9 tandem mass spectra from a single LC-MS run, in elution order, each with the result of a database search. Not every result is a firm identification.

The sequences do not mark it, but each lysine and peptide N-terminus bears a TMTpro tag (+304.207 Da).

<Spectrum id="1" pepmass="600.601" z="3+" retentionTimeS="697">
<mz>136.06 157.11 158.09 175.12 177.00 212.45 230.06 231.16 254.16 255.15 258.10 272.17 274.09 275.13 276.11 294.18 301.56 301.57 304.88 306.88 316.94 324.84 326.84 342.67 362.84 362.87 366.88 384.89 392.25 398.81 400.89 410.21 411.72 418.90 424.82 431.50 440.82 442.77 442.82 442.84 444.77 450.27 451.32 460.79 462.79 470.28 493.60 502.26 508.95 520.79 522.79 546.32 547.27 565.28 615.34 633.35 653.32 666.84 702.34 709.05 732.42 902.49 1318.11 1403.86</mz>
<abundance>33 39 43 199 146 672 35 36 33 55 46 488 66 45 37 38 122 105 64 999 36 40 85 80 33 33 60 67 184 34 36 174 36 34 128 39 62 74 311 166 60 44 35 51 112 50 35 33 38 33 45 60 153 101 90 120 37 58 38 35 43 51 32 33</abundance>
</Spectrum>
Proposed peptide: SPGSVST[Phospho]HHSS[Phospho]PR, 45%; or SPGSVS[Phospho]THHSS[Phospho]PR, 45%
Same sequence; the site is what is uncertain.
Annotated peaks for the first candidate:
m/z 175.12: y1
m/z 272.17: y2
m/z 392.25: b1
m/z 546.32: b3
m/z 633.35: b4
m/z 732.42: b5
m/z 157.11: y1-18
m/z 158.09: y1-17
m/z 254.16: y2-18
m/z 255.15: y2-17
m/z 565.28: y5-98
m/z 702.34: y6-98
m/z 615.34: b4-18
m/z 902.49: b7-98

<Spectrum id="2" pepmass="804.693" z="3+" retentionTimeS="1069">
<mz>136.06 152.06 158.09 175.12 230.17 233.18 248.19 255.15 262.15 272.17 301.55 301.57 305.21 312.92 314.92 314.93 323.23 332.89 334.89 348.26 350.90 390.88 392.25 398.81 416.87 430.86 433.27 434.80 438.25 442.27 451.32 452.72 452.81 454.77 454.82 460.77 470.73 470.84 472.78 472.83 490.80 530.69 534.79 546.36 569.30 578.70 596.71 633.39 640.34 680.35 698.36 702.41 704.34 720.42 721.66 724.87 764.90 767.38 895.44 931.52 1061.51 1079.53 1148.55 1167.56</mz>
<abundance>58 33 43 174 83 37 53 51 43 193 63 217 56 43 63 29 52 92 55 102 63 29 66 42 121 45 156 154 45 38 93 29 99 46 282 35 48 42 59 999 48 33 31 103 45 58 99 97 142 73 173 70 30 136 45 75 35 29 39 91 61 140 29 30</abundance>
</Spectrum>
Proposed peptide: QLSSPNHS[Phospho]PSQS[Phospho]PNQSPR, 90%; or QLSSPNHS[Phospho]PSQSPNQS[Phospho]PR, 10%
Same sequence; the site is what is uncertain.
Bonds covered: 9 of 17 | Residues whose order the peaks leave open: P5-N6, S8-S12, P13-S16
Annotated peaks for the first candidate:
m/z 175.12: y1
m/z 272.17: y2
m/z 698.36: y6
m/z 433.27: b1
m/z 546.36: b2
m/z 633.39: b3
m/z 720.42: b4
m/z 931.52: b6
m/z 534.79: b7(2+)
m/z 158.09: y1-17
m/z 255.15: y2-17
m/z 680.35: y6-18
m/z 767.38: y7-98
m/z 895.44: y8-98
m/z 1079.53: y10-98
m/z 702.41: b4-18
m/z 569.30: b8-98(2+)
m/z 305.21: intact tag

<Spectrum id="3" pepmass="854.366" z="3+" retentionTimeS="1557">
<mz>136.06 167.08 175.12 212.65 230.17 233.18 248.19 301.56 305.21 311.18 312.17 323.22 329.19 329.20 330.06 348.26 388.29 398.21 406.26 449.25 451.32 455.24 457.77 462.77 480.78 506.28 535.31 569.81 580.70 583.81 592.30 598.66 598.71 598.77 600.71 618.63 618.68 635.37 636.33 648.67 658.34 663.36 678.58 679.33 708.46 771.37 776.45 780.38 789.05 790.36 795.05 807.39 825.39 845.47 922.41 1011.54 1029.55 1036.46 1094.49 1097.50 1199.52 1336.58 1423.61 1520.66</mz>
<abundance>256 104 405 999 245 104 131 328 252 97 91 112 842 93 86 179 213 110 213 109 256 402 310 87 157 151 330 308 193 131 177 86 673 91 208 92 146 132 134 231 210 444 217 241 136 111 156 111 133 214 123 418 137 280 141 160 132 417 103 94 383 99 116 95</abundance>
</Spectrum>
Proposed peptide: TEQLS[Phospho]PSHYNDQSHGS[Phospho]PGR, 98%
Bonds covered: 6 of 18 | Residues whose order the peaks leave open: S5-S16, P17-G18
Annotated peaks:
m/z 175.12: y1
m/z 329.19: y3
m/z 406.26: b1
m/z 535.31: b2
m/z 663.36: b3
m/z 776.45: b4
m/z 311.18: y3-18
m/z 312.17: y3-17
m/z 398.21: y4-98
m/z 455.24: y5-98
m/z 592.30: y6-98
m/z 679.33: y7-98
m/z 807.39: y8-98
m/z 922.41: y9-98
m/z 1036.46: y10-98
m/z 1199.52: y11-98
m/z 1336.58: y12-98
m/z 1423.61: y13-98
m/z 1520.66: y14-98
m/z 845.47: b5-98
m/z 1029.55: b7-98
m/z 583.81: b8-98(2+)
m/z 635.37: a3
m/z 305.21: intact tag

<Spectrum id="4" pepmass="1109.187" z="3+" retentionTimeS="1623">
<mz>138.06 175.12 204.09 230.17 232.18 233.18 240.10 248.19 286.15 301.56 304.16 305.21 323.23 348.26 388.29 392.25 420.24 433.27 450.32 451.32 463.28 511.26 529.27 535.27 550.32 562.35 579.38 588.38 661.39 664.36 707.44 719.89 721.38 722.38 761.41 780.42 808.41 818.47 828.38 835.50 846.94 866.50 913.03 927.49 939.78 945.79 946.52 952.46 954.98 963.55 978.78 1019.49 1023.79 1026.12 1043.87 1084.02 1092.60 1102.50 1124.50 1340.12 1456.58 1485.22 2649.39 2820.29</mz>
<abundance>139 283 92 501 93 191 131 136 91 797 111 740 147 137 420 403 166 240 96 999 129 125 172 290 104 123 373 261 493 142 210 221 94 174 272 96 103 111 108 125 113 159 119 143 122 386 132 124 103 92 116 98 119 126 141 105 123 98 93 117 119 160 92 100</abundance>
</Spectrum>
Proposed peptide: SASNGSKT[Phospho]DT[Phospho]EEEEEQQQQK, 95%
Bonds covered: 12 of 19 | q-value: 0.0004 | Residues whose order the peaks leave open: K7-E14
Annotated peaks:
m/z 451.32: y1
m/z 579.38: y2
m/z 707.44: y3
m/z 835.50: y4
m/z 963.55: y5
m/z 1092.60: y6
m/z 392.25: b1
m/z 463.28: b2
m/z 550.32: b3
m/z 664.36: b4
m/z 721.38: b5
m/z 808.41: b6
m/z 562.35: y2-17
m/z 818.47: y4-17
m/z 946.52: y5-17
m/z 719.89: b9-98(2+)
m/z 780.42: a6
m/z 305.21: intact tag

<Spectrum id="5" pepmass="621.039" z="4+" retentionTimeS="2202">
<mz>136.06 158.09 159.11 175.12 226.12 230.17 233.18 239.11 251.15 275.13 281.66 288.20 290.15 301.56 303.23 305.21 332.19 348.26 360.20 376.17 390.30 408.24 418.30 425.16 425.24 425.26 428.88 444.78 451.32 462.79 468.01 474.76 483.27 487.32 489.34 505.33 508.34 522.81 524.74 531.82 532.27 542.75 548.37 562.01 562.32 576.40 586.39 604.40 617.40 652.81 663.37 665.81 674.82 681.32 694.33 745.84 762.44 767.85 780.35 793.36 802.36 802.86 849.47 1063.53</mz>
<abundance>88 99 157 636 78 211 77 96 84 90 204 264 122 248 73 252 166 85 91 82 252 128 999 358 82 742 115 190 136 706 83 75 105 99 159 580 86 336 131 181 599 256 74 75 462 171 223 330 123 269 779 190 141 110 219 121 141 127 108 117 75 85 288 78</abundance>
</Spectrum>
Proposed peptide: REEQTDTS[Phospho]DGESVTHHIR, 55%; or REEQTDT[Phospho]SDGESVTHHIR, 40%
Same sequence; the site is what is uncertain.
Annotated peaks for the first candidate:
m/z 175.12: y1
m/z 288.20: y2
m/z 425.26: y3
m/z 562.32: y4
m/z 281.66: y4(2+)
m/z 663.37: y5
m/z 332.19: y5(2+)
m/z 762.44: y6
m/z 849.47: y7
m/z 425.24: y7(2+)
m/z 360.20: b3(2+)
m/z 474.76: b5(2+)
m/z 1063.53: b6
m/z 532.27: b6(2+)
m/z 158.09: y1-17
m/z 408.24: y3-17
m/z 674.82: b9-98(2+)
m/z 767.85: b11-98(2+)
m/z 376.17: THH internal
m/z 305.21: intact tag

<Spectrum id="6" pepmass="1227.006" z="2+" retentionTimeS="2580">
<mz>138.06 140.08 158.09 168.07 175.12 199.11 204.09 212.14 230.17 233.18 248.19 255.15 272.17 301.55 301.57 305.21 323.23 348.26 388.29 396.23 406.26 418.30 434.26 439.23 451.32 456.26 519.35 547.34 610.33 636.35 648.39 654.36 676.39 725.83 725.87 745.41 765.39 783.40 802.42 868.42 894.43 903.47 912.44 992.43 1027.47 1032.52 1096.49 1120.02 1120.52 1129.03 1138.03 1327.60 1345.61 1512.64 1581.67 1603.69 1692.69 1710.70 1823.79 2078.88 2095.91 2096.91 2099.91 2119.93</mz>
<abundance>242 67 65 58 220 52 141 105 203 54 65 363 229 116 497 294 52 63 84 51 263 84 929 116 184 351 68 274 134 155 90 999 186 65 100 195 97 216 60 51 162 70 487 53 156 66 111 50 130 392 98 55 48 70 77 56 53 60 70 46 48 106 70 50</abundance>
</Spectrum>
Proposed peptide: ELES[Phospho]GTEES[Phospho]DEEPTPSPR, 95%
Bonds covered: 10 of 17 | Residues whose order the peaks leave open: S4-S9, P13-T14, P15-S16
Annotated peaks:
m/z 175.12: y1
m/z 272.17: y2
m/z 456.26: y4
m/z 654.36: y6
m/z 783.40: y7
m/z 912.44: y8
m/z 1027.47: y9
m/z 434.26: b1
m/z 547.34: b2
m/z 676.39: b3
m/z 158.09: y1-17
m/z 255.15: y2-17
m/z 439.23: y4-17
m/z 636.35: y6-18
m/z 765.39: y7-18
m/z 894.43: y8-18
m/z 1096.49: y10-98
m/z 1512.64: y14-98
m/z 745.41: b4-98
m/z 802.42: b5-98
m/z 903.47: b6-98
m/z 1032.52: b7-98
m/z 406.26: a1
m/z 519.35: a2
m/z 648.39: a3
m/z 199.11: PT internal
m/z 305.21: intact tag

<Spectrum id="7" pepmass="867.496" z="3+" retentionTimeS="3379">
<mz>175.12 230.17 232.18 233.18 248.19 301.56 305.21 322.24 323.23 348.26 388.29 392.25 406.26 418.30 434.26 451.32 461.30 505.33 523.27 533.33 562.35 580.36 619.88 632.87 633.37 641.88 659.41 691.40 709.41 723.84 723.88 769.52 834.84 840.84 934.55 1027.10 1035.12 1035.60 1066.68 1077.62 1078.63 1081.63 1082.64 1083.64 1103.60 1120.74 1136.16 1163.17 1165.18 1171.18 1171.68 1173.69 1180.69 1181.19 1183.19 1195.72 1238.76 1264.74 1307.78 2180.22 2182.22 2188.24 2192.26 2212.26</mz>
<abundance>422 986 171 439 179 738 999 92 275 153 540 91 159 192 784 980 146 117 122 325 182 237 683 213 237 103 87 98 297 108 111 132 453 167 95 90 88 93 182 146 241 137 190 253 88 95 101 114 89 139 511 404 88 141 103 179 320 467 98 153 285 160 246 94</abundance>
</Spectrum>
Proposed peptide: EVTKES[Phospho]PKEEK, 99%
Bonds covered: 8 of 10 | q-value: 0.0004 | Residues whose order the peaks leave open: T3-K4, P7-K8
Annotated peaks:
m/z 451.32: y1
m/z 580.36: y2
m/z 709.41: y3
m/z 1238.76: y5
m/z 619.88: y5(2+)
m/z 434.26: b1
m/z 533.33: b2
m/z 1066.68: b4
m/z 1195.72: b5
m/z 562.35: y2-18
m/z 691.40: y3-18
m/z 1307.78: y6-98
m/z 1035.12: y10-98(2+)
m/z 1264.74: b6-98
m/z 632.87: b6-98(2+)
m/z 406.26: a1
m/z 505.33: a2
m/z 834.84: precursor-98(3+)
m/z 659.41: PKE internal
m/z 305.21: intact tag
m/z 633.37: b6-98(2+)+i

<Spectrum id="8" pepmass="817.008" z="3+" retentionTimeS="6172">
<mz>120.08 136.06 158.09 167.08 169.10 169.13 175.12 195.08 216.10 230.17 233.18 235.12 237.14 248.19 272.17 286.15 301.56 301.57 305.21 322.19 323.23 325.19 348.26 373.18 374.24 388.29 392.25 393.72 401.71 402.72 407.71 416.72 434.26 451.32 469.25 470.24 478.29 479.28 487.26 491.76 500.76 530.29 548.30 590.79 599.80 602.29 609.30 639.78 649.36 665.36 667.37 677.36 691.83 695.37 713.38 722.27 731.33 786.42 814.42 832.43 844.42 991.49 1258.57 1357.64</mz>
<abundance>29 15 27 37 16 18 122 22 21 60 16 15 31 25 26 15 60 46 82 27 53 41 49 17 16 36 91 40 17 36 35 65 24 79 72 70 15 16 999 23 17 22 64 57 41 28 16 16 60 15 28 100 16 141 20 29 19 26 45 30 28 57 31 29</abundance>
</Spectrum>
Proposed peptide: SSS[Phospho]FHVS[Phospho]M[Oxidation]DFLEDPSQR, 95%
Bonds covered: 8 of 16 | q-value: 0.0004 | Residues whose order the peaks leave open: S3-D9, P14-Q16
Annotated peaks:
m/z 175.12: y1
m/z 487.26: y4
m/z 602.29: y5
m/z 731.33: y6
m/z 844.42: y7
m/z 991.49: y8
m/z 392.25: b1
m/z 479.28: b2
m/z 158.09: y1-17
m/z 286.15: y2-17
m/z 373.18: y3-17
m/z 469.25: y4-18
m/z 470.24: y4-17
m/z 548.30: b3-98
m/z 695.37: b4-98
m/z 832.43: b5-98
m/z 416.72: b5-98(2+)
m/z 216.10: SQ internal
m/z 237.14: HV internal
m/z 120.08: Imm-F
m/z 305.21: intact tag

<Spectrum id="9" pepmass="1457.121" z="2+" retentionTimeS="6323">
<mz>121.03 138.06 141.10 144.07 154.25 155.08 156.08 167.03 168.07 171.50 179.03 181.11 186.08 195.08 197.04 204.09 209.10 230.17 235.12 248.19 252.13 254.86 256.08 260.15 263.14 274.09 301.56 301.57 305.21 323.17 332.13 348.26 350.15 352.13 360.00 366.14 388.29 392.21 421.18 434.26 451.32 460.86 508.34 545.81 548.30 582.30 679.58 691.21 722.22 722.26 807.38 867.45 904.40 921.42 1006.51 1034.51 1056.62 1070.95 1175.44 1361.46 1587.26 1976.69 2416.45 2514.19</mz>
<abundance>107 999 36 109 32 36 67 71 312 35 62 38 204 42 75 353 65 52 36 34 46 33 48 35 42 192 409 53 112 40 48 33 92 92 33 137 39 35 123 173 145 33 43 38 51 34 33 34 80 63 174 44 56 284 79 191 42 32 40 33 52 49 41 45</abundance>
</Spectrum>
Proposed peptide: ENGSDNLPPS[Phospho]PGSGDQT[Phospho]LPDHAPF, 55%; or ENGSDNLPPS[Phospho]PGS[Phospho]GDQTLPDHAPF, 30%; or ENGSDNLPPSPGS[Phospho]GDQT[Phospho]LPDHAPF, 5%
Same sequence; the site is what is uncertain.
Annotated peaks for the first candidate:
m/z 263.14: y2
m/z 434.26: b1
m/z 548.30: b2
m/z 807.38: b5
m/z 921.42: b6
m/z 1034.51: b7
m/z 904.40: b6-17
m/z 1006.51: a7
m/z 305.21: intact tag

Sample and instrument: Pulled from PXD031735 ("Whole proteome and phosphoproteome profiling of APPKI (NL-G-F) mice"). The biological material was derived from Mus musculus. Sample conditions: material: brain. Enzymatic digestion was performed using trypsin. Precursors were fragmented using HCD; instrument: Q Exactive HF.